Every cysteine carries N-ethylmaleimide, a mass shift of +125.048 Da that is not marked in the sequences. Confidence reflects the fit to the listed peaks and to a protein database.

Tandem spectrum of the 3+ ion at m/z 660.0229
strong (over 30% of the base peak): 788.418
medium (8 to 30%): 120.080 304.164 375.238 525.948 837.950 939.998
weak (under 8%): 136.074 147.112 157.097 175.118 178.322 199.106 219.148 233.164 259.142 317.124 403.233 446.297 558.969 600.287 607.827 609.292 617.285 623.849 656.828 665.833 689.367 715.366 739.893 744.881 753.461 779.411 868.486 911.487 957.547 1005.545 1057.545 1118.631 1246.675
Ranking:
- VGFVPTMGALHDGHLSLVK	0.99
Mass error: -1.9 ppm; Share of listed intensity explained: 79%; Bond coverage: 13 of 18; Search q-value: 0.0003; Observed mass: 1977.047 Da; Order taken from the database: G8-A9, G13-L15, S16-V18
Identified fragments:
m/z 147.11: y1+ +K
m/z 446.30: y4+ +SLV
m/z 753.46: y7+ +GHL
m/z 868.49: y8+ +D
m/z 1005.55: y9+ +H
m/z 1118.63: y10+ +L
m/z 1246.68: y12+ +GA
m/z 623.85: y12++
m/z 689.37: y13++ +M
m/z 739.89: y14++ +T
m/z 788.42: y15++ +P
m/z 837.95: y16++ +V
m/z 558.97: y16+++
m/z 911.49: y17++ +F
m/z 940.00: y18++ +G
m/z 157.10: b2+ +VG
m/z 304.16: b3+ +F
m/z 403.23: b4+ +V
m/z 779.41: y15-H2O++
m/z 375.24: a4+
m/z 199.11: internal PT
m/z 120.08: F immonium

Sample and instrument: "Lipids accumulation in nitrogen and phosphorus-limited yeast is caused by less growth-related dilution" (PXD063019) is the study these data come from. The study covers Yarrowia lipolytica and Rhodotorula toruloides. The proteins underwent trypsin digestion. For these spectra the fragmentation method was HCD.